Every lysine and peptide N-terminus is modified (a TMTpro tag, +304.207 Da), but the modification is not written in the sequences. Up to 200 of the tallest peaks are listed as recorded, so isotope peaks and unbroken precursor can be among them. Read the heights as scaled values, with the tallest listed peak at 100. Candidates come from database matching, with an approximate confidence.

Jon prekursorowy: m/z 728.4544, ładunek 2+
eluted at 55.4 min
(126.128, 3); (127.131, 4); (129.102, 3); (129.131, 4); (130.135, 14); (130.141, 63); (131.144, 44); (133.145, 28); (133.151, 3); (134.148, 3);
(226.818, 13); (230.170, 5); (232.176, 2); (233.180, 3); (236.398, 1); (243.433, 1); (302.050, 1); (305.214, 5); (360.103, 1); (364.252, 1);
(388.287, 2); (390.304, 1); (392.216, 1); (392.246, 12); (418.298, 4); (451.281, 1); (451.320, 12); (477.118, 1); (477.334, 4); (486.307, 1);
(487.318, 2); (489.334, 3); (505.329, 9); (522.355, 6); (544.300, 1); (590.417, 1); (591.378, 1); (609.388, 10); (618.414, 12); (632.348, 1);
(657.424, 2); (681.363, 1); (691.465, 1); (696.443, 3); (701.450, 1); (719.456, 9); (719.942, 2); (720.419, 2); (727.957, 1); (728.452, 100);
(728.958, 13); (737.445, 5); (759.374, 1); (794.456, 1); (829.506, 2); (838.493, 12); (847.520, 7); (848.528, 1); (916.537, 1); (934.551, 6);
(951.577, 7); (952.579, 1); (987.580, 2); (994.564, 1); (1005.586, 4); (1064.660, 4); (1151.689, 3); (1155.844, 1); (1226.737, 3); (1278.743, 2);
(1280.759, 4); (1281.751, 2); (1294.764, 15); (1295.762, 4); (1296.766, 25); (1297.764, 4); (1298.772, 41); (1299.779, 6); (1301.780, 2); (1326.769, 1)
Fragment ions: reporter at 126.128 | reporter at 127.131 | reporter at 129.131 | reporter at 130.135 | reporter at 130.141 | reporter at 131.144 | reporter at 133.145 | reporter at 133.151 | reporter at 134.148 | tag ion at 305.214 | a1 at 364.252 | b1 at 392.246 | y1 at 451.320 | a2 at 477.334 | b2-H2O at 487.318 | b2 at 505.329 | y2 at 522.355 | a3 at 590.417 | y3-H2O at 591.378 | y3 at 609.388 | b3 at 618.414 | a4 at 691.465 | b4-H2O at 701.450 | b4 at 719.456 | p-NH3²⁺ at 719.942 | y4-NH3 at 720.419 | p²⁺ at 728.452 | p²⁺+i at 728.958 | y4 at 737.445 | b5-H2O at 829.506 | y5 at 838.493 | b5 at 847.520 | b5+i at 848.528 | b6-H2O at 916.537 | b6 at 934.551 | y6 at 951.577 | y6+i at 952.579 | b7-H2O at 987.580 | b7 at 1005.586 | y7 at 1064.660
Best match: SILTQSAK
ID confidence: 99%
PTMs: only the fixed ones
Molecular formula: C52[13C]14H116N12[15N]4O19
Cleavages seen: 7 of 7
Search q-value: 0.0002
Protein's organism: Bdellovibrio bacteriovorus
Observed mass: 1454.894 Da
Residues whose order the peaks leave open: none

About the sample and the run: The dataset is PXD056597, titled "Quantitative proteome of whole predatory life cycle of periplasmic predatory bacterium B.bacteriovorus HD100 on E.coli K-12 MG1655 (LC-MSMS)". Sample: Bdellovibrio bacteriovorus HD100. Experimental condition: strain: HD100 and K-12 MG1655; material: cell pellet; genotype: wild type; medium: Ca/HEPES buffer. enzyme=trypsin. These spectra were measured on Orbitrap Fusion Lumos.